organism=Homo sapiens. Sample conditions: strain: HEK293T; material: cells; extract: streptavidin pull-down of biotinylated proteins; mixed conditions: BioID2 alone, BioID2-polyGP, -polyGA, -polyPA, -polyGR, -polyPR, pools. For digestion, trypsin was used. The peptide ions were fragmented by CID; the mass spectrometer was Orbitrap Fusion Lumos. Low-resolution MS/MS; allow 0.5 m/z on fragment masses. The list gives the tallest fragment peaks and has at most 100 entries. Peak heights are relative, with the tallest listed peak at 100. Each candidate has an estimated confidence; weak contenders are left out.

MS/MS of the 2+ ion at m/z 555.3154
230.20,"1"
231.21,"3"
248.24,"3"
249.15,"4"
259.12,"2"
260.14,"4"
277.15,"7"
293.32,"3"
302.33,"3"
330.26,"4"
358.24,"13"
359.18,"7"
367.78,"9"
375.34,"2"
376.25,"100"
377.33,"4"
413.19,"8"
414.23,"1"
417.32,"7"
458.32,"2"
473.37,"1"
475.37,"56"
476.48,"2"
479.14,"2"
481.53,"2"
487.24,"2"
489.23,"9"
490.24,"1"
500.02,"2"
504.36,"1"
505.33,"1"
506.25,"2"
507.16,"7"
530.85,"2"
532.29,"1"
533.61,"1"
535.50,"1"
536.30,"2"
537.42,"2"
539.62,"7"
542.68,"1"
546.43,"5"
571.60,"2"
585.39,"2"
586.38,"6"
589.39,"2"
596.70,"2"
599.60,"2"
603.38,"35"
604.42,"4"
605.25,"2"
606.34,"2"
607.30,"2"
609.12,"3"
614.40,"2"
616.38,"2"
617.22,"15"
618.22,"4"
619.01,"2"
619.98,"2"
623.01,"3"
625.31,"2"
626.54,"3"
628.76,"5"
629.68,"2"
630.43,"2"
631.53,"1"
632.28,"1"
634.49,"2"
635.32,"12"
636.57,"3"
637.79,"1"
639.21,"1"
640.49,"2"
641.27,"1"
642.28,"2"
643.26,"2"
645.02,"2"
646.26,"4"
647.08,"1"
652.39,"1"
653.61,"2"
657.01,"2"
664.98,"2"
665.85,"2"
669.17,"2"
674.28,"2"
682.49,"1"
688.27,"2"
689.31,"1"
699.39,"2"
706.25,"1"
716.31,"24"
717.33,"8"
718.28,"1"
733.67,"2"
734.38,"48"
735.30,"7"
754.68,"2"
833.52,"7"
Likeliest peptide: EFVMQVK[TMT6plex]
Assignment confidence: very strong, 98%
Other contenders: n/a
Elemental formula: C48[13C]4H85N10[15N]O13S | Calculated monoisotopic mass: 1108.6154 Da | Bonds covered: 4 of 6 | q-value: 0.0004 | Observed mass: 1108.616 Da
Annotation: 249.15 (a2) | 259.12 (b2-H2O) | 277.15 (b2) | 358.24 (b3-H2O or y1-H2O) | 367.78 (y4++) | 376.25 (y1 or b3) | 475.37 (y2) | 476.48 (y2 isotope) | 489.23 (b4-H2O) | 490.24 (b4-H2O isotope) | 507.16 (b4) | 586.38 (y3-NH3) | 603.38 (y3) | 604.42 (y3 isotope) | 617.22 (b5-H2O) | 635.32 (b5) | 716.31 (b6-H2O) | 734.38 (y4 or b6) | 833.52 (y5)